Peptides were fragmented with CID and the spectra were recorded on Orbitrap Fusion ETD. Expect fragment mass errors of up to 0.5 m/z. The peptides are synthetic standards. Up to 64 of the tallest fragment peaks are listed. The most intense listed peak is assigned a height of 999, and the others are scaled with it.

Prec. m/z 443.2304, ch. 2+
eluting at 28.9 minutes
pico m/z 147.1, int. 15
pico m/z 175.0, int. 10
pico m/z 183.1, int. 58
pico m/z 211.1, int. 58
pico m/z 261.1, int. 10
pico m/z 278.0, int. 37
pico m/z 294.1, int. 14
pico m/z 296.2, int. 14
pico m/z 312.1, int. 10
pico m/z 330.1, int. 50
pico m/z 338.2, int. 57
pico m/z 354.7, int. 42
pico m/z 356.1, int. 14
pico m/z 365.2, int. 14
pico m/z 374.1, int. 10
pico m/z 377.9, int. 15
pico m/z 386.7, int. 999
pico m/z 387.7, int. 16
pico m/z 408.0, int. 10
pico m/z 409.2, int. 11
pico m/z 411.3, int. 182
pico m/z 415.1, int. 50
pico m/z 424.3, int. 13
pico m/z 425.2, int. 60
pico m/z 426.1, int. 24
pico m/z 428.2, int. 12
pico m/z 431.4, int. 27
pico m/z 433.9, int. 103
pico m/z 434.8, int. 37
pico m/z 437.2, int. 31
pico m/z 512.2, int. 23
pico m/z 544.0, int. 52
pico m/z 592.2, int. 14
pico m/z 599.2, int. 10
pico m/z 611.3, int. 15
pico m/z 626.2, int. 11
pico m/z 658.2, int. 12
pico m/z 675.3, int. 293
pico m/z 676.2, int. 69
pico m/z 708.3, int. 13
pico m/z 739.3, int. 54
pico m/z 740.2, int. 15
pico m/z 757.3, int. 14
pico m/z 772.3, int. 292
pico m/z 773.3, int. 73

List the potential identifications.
{"IPYM(ox)AFK": "confident"}

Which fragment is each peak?
183.1: a2
211.1: b2
338.2: y5^2
386.7: y6^2
433.9: precursor-18^2
512.2: y4
675.3: y5
676.2: y5 iso1
739.3: b6
740.2: b6 iso1
772.3: y6
773.3: y6 iso1

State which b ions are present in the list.
b2 and b6.